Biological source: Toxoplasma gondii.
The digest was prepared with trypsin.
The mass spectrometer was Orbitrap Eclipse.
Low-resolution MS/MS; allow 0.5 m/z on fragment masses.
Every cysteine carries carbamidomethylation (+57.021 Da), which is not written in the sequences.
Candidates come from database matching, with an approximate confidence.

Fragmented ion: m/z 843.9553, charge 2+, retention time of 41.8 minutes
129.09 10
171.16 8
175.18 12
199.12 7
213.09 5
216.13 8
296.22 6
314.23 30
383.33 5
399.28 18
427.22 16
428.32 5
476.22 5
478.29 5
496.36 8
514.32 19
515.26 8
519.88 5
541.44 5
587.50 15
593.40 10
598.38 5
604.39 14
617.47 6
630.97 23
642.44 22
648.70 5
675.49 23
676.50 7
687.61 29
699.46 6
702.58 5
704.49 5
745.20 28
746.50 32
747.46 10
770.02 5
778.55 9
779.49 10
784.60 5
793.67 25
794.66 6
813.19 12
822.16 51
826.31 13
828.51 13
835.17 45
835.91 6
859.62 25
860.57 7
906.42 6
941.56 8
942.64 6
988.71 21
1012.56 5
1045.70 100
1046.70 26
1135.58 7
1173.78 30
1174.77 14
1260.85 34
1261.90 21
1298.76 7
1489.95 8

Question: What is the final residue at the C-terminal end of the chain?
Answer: Arginine, written R.

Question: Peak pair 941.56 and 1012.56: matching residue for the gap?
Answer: The peaks are 71.00 apart, matching alanine (A) with residue mass 71.04.

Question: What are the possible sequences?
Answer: TPDLSKGELAAGATVTR (99%)

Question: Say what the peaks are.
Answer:
a(2) 171.16
y(1) 175.18
b(2) 199.12
b(3)-H2O 296.22
b(3) 314.23
a(4) 399.28
b(4) 427.22
b(4)+i 428.32
b(5)-H2O 496.36
b(5) 514.32
b(5)+i 515.26
y(12)(2+) or y(6)-NH3 587.50
y(6) 604.39
y(13)(2+) 630.97
b(6) 642.44
y(7) 675.49
y(7)+i 676.50
y(14)(2+) 687.61
b(7) 699.46
y(15)(2+) 745.20
y(8) 746.50
y(8)+i 747.46
y(16)-H2O(2+) 784.60
y(16)(2+) 793.67
b(8) 828.51
p-H2O(2+) 835.17
y(9) 859.62
y(9)+i 860.57
b(9) 941.56
b(9)+i 942.64
y(10) 988.71
b(10) 1012.56
y(11) 1045.70
y(11)+i 1046.70
y(12) 1173.78
y(12)+i 1174.77
y(13) 1260.85
y(13)+i 1261.90

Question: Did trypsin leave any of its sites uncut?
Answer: The missed-cleavage count is 1, with no cut after K6.